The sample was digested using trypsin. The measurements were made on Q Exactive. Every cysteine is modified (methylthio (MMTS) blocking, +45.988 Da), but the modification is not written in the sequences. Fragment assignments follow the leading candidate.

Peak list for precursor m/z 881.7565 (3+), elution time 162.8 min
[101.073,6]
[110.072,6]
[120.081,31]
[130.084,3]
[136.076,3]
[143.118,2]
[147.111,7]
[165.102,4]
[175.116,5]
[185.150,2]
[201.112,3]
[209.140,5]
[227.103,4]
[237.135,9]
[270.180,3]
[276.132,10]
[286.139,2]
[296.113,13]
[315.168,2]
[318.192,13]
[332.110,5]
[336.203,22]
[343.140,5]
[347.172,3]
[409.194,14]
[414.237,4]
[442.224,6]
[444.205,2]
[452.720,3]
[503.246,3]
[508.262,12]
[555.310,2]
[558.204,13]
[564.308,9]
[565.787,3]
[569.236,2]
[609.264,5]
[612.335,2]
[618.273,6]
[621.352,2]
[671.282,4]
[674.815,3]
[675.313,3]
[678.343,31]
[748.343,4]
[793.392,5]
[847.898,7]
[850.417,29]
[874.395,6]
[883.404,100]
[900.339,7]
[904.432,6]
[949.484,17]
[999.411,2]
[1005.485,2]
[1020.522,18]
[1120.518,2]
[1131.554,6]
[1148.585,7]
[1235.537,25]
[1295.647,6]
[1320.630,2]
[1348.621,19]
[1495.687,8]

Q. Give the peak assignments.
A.
147.111	y1
296.113	y2
409.194	y3
508.262	y4
621.352	y5
793.392	y7
850.417	y8
949.484	y9
1020.522	y10
1148.585	y11
1295.647	y12
237.135	b2
336.203	b3
678.343	b6
904.432	b8
452.720	b8 2+
1005.485	b9
503.246	b9 2+
1120.518	b10
1235.537	b11
618.273	b11 2+
1348.621	b12
674.815	b12 2+
1495.687	b13
748.343	b13 2+
847.898	b15 2+
130.084	y1-NH3
1131.554	y11-NH3
565.787	y11-H2O 2+
318.192	b3-H2O
444.205	b8-NH3 2+
609.264	b11-H2O 2+
209.140	a2
1320.630	a12
227.103	int. PE
270.180	int. GIV
276.132	int. FQ
286.139	int. DGI
332.110	int. TDD
347.172	int. FQA
558.204	int. PETDD
569.236	int. PMNPE
110.072	H immonium
120.081	F immonium
675.313	b12 2+ iso1

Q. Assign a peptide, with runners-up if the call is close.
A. HVVPMNPETDDLFQAVGDGIVLCK, 99%

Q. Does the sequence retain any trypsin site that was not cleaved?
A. The peptide contains none.

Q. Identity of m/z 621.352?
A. m/z: 621.352 | Ion: y5 | Description: the last 5 residues (IVLCK), charge 1+